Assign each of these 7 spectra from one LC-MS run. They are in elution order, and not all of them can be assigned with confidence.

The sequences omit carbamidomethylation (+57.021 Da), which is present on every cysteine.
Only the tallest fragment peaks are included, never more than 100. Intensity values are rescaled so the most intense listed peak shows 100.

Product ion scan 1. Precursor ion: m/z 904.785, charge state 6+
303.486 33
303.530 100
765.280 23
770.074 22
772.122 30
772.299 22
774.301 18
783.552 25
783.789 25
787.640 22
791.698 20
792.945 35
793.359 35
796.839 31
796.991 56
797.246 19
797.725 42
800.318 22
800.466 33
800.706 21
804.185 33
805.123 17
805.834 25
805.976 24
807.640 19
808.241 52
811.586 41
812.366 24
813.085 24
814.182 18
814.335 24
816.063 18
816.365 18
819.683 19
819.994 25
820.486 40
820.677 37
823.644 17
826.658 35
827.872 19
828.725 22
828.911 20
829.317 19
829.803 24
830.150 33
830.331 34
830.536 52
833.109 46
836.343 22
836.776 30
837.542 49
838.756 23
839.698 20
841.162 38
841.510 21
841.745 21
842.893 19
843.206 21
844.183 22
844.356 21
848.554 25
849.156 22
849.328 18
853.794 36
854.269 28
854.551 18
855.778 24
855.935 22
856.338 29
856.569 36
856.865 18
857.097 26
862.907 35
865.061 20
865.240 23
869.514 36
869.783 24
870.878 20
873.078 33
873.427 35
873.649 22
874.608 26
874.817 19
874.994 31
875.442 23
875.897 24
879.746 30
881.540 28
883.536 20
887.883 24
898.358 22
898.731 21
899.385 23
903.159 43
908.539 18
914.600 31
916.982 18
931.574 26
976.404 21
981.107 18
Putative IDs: no confident match

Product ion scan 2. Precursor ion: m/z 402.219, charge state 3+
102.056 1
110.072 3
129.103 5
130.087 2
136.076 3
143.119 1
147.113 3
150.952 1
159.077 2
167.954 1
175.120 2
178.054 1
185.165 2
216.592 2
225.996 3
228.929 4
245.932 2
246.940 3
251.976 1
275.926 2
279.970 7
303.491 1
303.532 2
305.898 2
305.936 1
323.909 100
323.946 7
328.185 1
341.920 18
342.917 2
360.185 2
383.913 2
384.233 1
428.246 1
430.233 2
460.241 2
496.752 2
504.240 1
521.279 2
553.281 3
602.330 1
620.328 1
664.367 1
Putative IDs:
  VLDEKETTAAK: 0.75
  another sequence or form: 0.25
Fragment annotation: 129.103 = y1-H2O; 553.281 = y10(2+); 147.113 = y1; 496.752 = y9(2+); 130.087 = y1-NH3; 430.233 = y8-H2O(2+); 185.165 = a2; 620.328 = y6; 102.056 = imm. E; 328.185 = b3

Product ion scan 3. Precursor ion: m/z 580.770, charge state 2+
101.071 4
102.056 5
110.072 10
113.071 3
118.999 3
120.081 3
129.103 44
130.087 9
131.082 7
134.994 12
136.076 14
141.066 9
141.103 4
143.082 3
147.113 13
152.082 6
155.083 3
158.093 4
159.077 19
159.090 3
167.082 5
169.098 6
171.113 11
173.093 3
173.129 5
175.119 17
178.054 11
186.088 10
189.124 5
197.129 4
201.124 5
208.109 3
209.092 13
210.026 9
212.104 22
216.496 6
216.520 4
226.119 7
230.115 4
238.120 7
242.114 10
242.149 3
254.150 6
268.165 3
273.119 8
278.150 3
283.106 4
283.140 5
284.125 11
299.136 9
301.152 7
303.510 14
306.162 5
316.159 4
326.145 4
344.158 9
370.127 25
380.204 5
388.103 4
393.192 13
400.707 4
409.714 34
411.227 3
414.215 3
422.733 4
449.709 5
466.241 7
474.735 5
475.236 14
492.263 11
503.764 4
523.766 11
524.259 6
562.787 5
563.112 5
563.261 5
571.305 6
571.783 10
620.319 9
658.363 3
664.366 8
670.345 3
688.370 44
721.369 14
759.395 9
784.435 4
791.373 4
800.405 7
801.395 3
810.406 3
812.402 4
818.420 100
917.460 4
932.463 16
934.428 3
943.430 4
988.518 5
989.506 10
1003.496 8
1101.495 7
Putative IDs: unidentified

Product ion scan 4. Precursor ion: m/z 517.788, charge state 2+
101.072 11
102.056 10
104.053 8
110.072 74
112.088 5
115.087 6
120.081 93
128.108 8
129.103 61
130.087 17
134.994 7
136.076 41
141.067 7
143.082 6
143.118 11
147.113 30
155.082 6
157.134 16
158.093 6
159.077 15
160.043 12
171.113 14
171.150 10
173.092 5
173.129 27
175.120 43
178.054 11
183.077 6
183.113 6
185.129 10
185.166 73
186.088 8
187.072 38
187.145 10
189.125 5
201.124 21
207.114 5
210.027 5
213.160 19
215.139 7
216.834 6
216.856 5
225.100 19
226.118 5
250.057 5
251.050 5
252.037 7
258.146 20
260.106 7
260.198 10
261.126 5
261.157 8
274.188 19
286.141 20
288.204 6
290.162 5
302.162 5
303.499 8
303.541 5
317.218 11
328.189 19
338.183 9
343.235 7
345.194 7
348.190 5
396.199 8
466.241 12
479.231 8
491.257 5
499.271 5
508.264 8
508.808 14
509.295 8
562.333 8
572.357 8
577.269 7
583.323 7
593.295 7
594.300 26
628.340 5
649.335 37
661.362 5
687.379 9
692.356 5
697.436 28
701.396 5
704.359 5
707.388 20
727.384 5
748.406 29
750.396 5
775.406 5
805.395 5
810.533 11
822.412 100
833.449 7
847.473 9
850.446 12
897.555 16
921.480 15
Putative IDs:
  LVDIQYQR: 0.95
Fragment annotation: 822.412 = y6; 185.166 = a2; 175.120 = y1; 136.076 = imm. Y; 594.300 = y4; 707.388 = y5; 213.160 = b2; 328.189 = b3; 921.480 = y7; 466.241 = y3; 101.072 = imm. Q; 577.269 = y4-NH3; 158.093 = y1-NH3; 112.088 = imm. R-NH3

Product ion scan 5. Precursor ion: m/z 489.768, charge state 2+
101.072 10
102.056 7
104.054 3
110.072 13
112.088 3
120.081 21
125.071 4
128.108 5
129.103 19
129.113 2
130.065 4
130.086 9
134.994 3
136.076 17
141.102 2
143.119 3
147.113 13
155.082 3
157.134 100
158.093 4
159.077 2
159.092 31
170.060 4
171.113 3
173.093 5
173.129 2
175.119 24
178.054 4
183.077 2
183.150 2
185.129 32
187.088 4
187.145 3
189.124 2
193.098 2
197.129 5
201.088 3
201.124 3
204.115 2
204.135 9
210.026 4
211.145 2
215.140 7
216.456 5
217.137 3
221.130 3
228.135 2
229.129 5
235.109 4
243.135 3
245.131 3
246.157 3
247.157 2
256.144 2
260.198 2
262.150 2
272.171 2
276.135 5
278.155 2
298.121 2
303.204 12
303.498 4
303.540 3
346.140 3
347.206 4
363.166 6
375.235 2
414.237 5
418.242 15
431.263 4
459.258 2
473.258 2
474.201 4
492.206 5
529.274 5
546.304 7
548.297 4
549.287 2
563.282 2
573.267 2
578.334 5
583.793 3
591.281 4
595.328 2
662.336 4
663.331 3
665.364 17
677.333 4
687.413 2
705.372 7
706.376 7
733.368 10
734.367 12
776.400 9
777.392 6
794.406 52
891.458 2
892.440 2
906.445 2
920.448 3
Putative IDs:
  AIESFQVGK: 0.98
Fragment annotation: 157.134 = a2; 794.406 = y7; 185.129 = b2; 120.081 = imm. F; 129.103 = y1-H2O; 665.364 = y6; 147.113 = y1; 303.204 = y3; 101.072 = imm. Q; 130.086 = y1-NH3; 776.400 = y7-H2O; 204.135 = y2; 102.056 = imm. E; 215.140 = int. IE-CO; 363.166 = int. SFQ; 578.334 = y5; 414.237 = y4-NH3; 276.135 = int. FQ; 431.263 = y4; 235.109 = int. SF; 243.135 = int. IE; 228.135 = int. QV

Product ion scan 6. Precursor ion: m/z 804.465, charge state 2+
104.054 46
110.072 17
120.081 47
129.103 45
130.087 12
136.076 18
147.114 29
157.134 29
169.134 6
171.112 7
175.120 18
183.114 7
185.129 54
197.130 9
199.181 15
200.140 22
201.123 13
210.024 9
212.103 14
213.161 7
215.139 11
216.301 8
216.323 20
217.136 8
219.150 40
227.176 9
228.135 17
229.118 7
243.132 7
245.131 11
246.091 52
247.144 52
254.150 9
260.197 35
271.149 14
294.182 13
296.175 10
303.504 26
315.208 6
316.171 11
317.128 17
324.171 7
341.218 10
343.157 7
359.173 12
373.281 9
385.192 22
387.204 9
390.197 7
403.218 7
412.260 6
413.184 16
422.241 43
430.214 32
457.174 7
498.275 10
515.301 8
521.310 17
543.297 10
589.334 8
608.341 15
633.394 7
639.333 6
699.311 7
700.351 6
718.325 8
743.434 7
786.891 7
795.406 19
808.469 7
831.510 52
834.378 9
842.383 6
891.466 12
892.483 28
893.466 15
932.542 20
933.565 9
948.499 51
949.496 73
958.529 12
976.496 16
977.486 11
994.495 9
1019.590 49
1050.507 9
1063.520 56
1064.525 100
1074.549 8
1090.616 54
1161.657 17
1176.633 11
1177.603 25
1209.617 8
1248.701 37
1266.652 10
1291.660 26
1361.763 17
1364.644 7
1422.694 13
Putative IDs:
  FVISAASTPVIYLAR: 0.98
Fragment annotation: 1090.616 = y10; 831.510 = y7; 247.144 = b2; 1019.590 = y9; 120.081 = imm. F; 219.150 = a2; 1248.701 = y12; 932.542 = y8; 175.120 = y1; 136.076 = imm. Y; 1361.763 = y13; 1161.657 = y11; 589.334 = b6

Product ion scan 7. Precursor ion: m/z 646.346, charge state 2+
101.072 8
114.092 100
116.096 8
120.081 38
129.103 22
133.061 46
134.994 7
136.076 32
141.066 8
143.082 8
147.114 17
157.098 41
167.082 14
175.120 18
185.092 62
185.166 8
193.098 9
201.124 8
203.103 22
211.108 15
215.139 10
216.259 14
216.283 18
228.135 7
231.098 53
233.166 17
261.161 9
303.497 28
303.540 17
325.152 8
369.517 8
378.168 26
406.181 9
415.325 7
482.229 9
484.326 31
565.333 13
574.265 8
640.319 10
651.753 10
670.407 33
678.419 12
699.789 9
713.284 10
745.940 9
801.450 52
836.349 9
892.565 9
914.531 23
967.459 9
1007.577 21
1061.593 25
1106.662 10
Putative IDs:
  TEFIMWPIVR: 0.90
Fragment annotation: 231.098 = b2; 801.450 = y6; 120.081 = imm. F; 670.407 = y5; 484.326 = y4; 378.168 = b3; 1061.593 = y8; 914.531 = y7; 203.103 = a2; 175.120 = y1

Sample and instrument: The sample analysed here came from Cohnella sp. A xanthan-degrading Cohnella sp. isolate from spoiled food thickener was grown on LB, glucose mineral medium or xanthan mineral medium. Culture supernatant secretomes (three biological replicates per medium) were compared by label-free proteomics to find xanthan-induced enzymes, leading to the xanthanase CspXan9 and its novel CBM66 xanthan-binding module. Sample conditions: strain: 56 VKM B-36720; genome: JAZDQE000000000; material: culture supernatant (secretome); extract: in-gel tryptic digest. Proteolysis was carried out with trypsin. Fragmentation by HCD; spectra measured on Q Exactive HF.